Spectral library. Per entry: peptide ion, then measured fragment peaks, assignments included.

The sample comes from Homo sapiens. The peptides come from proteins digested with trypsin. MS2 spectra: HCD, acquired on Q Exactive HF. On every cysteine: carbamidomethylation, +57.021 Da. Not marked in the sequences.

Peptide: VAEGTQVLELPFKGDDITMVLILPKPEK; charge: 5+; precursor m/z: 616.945
* 598.355 (999) y5
* 373.208 (701) y3
* 824.524 (586) y7
* 937.608 (544) y8
* 711.440 (519) y6
* 226.155 (378) int. PK
* 586.282 (312) b6
* 685.351 (288) b7
* 243.134 (273) int. LE
* 1036.677 (216) y9
* 568.272 (199) b6-H2O
* 1005.464 (197)
* 215.139 (195) int. IT
* 171.113 (186) b2
* 773.382 (178)
* 129.102 (169) y1-H2O
* 874.432 (161)
* 667.340 (142) b7-H2O
* 143.118 (140) a2
* 1104.540 (136)
* 623.333 (133)
* 199.181 (124) int. LI-CO
* 660.297 (115) int. PFKGDD
* 185.165 (115) int. VL-CO
* 213.160 (112) int. VL
* 440.213 (111) b5-H2O
* 1217.625 (104)
* 233.096 (97) int. TM
* 1118.549 (93)
* 227.103 (93) int. PE
* 856.419 (92)
* 356.222 (90) y6(2+)
* 1167.718 (87) y10
* 269.125 (85) int. GTQ-H2O
* 227.178 (85) int. LI
* 287.135 (83) int. GTQ
* 398.167 (81)
* 987.494 (81)
* 681.050 (79) y18(3+)
* 217.133 (78)
* 1015.508 (78)
* 510.249 (77)
* 120.081 (76) Imm-F
* 569.267 (76)
* 501.304 (76) y4
* 927.479 (74) b9
* 201.087 (71) int. AE
* 475.252 (71)
* 205.101 (70) int. TM-CO
* 203.121 (70) int. MV-CO
* 147.113 (70) y1
* 469.308 (69) y8(2+)
* 339.239 (69) int. LPK
* 231.116 (69) int. MV
* 355.198 (67) y3-H2O
* 1021.077 (67) y18(2+)
* 497.236 (67)
* 518.842 (65) y9(2+)
* 284.640 (63)
* 1098.546 (63)
* 341.145 (62)
* 1229.628 (62)
* 1116.562 (62)
* 332.165 (61) int. TMV
How sure: 0.99

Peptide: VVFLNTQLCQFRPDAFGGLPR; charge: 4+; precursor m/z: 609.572
* 310.176 (999)
* 300.155 (590)
* 171.149 (265) a2
* 120.081 (259) Imm-F
* 760.874 (225) y13(2+)
* 463.219 (219)
* 435.224 (218)
* 496.238 (181)
* 201.123 (166)
* 499.299 (166) y5
* 199.144 (165) b2
* 147.113 (162)
* 817.414 (158) y14(2+)
* 129.102 (151)
* 171.113 (136)
* 421.208 (128)
* 292.165 (127)
* 989.542 (123)
* 591.314 (122)
* 439.219 (116)
* 355.069 (106)
* 233.165 (105)
* 136.076 (100)
* 680.861 (94) y12(2+)
* 350.134 (89)
* 736.424 (87)
* 717.406 (81) y7
* 152.323 (73)
* 272.170 (69) y2
* 495.288 (69)
* 255.145 (66) y2-NH3
* 929.484 (64) y9
* 293.114 (63)
* 130.086 (62)
* 616.828 (61) y11(2+)
* 988.994 (58) y17(2+)
* 346.214 (57) b3
* 565.206 (54)
* 990.573 (50)
* 261.159 (49)
* 442.279 (48) y4
* 152.339 (41)
* 931.967 (41) y16(2+)
* 881.444 (41) y15(2+)
* 436.221 (41)
* 183.113 (40)
* 133.043 (40) Imm-C(cam)
* 357.157 (39)
* 989.976 (37)
* 980.476 (35) y17-NH3(2+)
* 265.118 (32)
* 930.476 (31)
* 417.214 (30)
* 239.094 (30)
* 573.357 (29)
* 481.230 (29)
* 157.133 (28)
* 187.108 (28)
* 592.309 (28)
* 454.265 (27)
* 375.203 (27) int. FLN
* 175.119 (26) y1
* 187.071 (26)
* 229.118 (25)
How sure: 0.99

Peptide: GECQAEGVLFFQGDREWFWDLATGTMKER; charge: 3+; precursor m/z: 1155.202
* 289.096 (999) int. CQ
* 1006.534 (931) y9
* 133.043 (664) Imm-C(cam)
* 347.102 (623) b3
* 1317.133 (527) y21(2+)
* 1395.179 (494) y23(2+)
* 187.071 (476) b2
* 175.119 (420) y1
* 893.450 (393) y8
* 178.064 (389)
* 1260.587 (379) y20(2+)
* 546.197 (348) b5
* 822.415 (340) y7
* 1459.701 (320) y24(2+)
* 1187.066 (313) y19(2+)
* 360.133 (300) int. CQA
* 963.472 (299) y15(2+)
* 1495.220 (294) y25(2+)
* 1121.561 (292) y10
* 721.367 (253) y6
* 1308.638 (230) y11 iso1
* 1307.640 (226) y11
* 529.169 (222) b5-NH3
* 1049.494 (210) y17(2+)
* 272.069 (194)
* 364.128 (189)
* 159.076 (181) a2
* 1367.651 (178)
* 831.329 (164) b8
* 475.160 (151) b4
* 489.175 (151) int. ECQA
* 1113.527 (144) y18(2+)
* 1559.747 (143)
* 675.240 (136) b6
* 369.139 (125)
* 1451.194 (122) y24-NH3(2+)
* 1454.711 (121) y12
* 204.099 (115)
* 1366.667 (114) y22(2+)
* 813.319 (111) b8-H2O
* 384.151 (110)
* 159.092 (107) Imm-W
* 1386.672 (91) y23-NH3(2+)
* 329.091 (88) b3-H2O
* 657.228 (88) b6-H2O
* 944.412 (87) b9
* 198.087 (86)
* 141.066 (86)
* 256.092 (86)
* 1640.780 (84) y13
* 386.165 (84) int. QAEG
* 528.187 (83) b5-H2O
* 343.106 (83)
* 658.217 (83) b6-NH3
* 814.310 (83) b8-NH3
* 1309.120 (81)
* 304.162 (80) y2
* 468.210 (78)
* 400.127 (78)
* 258.109 (77) int. AEG
* 501.176 (77)
* 120.081 (76) Imm-F
* 732.258 (75) b7
* 511.158 (73)
How sure: 0.99